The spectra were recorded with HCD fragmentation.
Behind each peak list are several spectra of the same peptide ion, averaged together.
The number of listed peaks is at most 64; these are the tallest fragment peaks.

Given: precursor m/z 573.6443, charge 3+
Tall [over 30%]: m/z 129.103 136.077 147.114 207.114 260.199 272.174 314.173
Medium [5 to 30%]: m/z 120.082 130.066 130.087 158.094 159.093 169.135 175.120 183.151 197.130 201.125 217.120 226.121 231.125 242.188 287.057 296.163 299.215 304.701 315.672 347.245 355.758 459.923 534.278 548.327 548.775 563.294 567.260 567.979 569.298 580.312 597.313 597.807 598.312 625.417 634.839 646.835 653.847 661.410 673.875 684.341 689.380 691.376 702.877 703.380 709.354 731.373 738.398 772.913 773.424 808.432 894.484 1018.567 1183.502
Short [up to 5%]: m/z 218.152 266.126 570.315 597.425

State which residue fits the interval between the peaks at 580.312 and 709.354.
A gap of 129.042 fits glutamate (E), residue mass 129.043.

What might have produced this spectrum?
SRETRAPLVEELYR (99%)

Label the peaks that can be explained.
mz,ion
136.077,Y immonium
175.120,y(1)
634.839,b(11)(2+)
709.354,y(5)
691.376,b(12)(2+)
773.424,b(13)(2+)+i
673.875,y(11)(2+)
808.432,y(6)
684.341,b(6)-NH3
738.398,y(12)(2+)
772.913,b(13)(2+)
315.672,b(5)(2+)
567.979,precursor-NH3(3+)
580.312,y(4)
894.484,b(8)-NH3
1018.567,y(8)
563.294,y(4)-NH3
158.094,y(1)-NH3
570.315,b(10)(2+)